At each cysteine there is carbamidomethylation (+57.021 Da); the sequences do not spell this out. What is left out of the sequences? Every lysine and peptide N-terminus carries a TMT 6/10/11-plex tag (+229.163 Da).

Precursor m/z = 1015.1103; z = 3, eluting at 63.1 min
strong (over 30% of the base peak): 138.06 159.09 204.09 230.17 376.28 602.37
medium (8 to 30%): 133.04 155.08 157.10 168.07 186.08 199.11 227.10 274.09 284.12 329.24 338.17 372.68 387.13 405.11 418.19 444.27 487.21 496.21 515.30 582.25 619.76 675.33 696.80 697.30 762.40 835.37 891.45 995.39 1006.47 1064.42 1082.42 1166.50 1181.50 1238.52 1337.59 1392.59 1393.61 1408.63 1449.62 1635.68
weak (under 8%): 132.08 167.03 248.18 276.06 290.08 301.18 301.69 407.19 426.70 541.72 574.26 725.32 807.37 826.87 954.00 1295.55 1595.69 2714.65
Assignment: VDACCCSVGVAWGPECDECPEK, 0.99
Calculated mass: 3042.3056 Da | Precursor mass error: +1.2 ppm | Share of listed intensity explained: 70% | Bond coverage: 20 of 21 | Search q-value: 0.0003 | Source protein: Fibrillin-1 (FBN1, A0A669B268)
Ion assignments: 133.04 C(cam) immonium, 155.08 internal GP, 157.10 internal VG, 159.09 W immonium, 199.11 internal PE-CO, 227.10 internal PE, 230.17 tag ion, 276.06 internal CD, 284.12 internal GPE, 290.08 internal EC, 301.69 y3++, 329.24 b1+, 376.28 y1+, 387.13 internal PEC, 405.11 internal ECD, 444.27 b2+, 515.30 b3+, 602.37 y3+, 675.33 b4+, 696.80 y9++, 697.30 y9++ M+1, 725.32 y10++, 762.40 y4+, 807.37 a5+, 835.37 b5+, 891.45 y5+, 995.39 b6+, 1006.47 y6+, 1064.42 b7-H2O+, 1082.42 b7+, 1166.50 y7+, 1181.50 b8+, 1238.52 b9+, 1295.55 y8+, 1337.59 b10+, 1392.59 y9+, 1408.63 b11+, 1449.62 y10+

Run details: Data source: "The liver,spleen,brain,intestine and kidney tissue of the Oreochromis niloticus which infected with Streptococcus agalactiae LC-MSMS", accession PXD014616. In terms of species, the sample is from Oreochromis niloticus niloticus. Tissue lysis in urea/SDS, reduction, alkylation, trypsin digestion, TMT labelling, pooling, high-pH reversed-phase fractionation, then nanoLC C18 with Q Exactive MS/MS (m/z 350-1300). Digestion: trypsin. For these measurements the instrument was Q Exactive and fragmentation was done by HCD.